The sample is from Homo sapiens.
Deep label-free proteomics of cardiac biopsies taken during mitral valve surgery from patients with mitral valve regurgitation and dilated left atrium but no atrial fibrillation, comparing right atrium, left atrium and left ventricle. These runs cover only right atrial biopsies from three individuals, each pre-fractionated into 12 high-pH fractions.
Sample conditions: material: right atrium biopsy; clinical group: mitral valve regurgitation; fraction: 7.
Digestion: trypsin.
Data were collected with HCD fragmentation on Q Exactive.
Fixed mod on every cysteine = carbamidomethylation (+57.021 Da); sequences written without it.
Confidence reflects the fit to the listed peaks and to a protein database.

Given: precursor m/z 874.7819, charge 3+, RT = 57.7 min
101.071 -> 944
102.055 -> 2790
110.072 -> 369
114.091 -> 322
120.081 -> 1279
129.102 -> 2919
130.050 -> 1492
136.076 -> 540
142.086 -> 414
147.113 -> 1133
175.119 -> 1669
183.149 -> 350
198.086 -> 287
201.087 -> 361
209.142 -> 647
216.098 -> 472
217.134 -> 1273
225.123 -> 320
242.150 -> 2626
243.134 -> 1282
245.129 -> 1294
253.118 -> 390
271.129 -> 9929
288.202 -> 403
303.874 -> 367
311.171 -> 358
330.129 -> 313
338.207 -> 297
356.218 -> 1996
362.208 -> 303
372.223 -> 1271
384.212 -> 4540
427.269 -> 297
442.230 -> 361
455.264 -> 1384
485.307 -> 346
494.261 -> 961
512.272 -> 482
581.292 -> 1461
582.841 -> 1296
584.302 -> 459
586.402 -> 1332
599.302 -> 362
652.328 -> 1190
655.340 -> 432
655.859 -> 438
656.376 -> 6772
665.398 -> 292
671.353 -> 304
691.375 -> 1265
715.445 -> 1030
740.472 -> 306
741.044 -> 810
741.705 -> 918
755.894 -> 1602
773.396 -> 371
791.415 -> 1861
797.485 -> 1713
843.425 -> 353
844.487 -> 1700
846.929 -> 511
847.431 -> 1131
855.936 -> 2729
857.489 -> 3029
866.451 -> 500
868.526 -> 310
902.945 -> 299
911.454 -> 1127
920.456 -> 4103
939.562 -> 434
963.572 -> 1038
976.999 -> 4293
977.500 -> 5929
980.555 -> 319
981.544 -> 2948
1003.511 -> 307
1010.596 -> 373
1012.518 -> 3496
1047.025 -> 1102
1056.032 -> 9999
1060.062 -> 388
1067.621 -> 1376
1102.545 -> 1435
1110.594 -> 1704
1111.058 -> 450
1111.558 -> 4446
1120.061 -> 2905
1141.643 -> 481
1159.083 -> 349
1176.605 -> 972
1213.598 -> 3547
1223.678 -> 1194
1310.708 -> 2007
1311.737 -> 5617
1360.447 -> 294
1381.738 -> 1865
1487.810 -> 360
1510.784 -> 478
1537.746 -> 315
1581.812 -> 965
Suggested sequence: [+27.9949]-LELQSALEEAEASLEHEEGKILR 80%; alternatively something else 20%
Fragment ions: imm. Q 101.071 | imm. E 102.055 | imm. H 110.072 | a1 114.091 | b1 142.086 | y1 175.119 | int QS-H2O 198.086 | int EA 201.087 | int QS 216.098 | int LQ 242.150 | a2 243.134 | b2-H2O 253.118 | b2 271.129 | y2 288.202 | int EEA 330.129 | a3 356.218 | b3 384.212 | b4-H2O 494.261 | b4 512.272 | b5-H2O 581.292 | y5 586.402 | b5 599.302 | b6-H2O 652.328 | y11(2+) 655.859 | y12(2+) 691.375 | y6 715.445 | y13(2+) 755.894 | y14(2+) 791.415 | y7 844.487 | y15-H2O(2+) 846.929 | y15(2+) 855.936 | y16-H2O(2+) 911.454 | y16(2+) 920.456 | y17(2+) 976.999 | y17(2+) iso1 977.500 | y8 981.544 | y18-H2O(2+) 1003.511 | y18(2+) 1012.518 | y19-H2O(2+) 1047.025 | y19(2+) 1056.032 | y9 1110.594 | y20-H2O(2+) 1111.058 | y20-NH3(2+) 1111.558 | y20(2+) 1120.061 | y21(2+) 1176.605 | y10 1223.678 | y11 1310.708 | y12 1381.738 | y13 1510.784 | y14 1581.812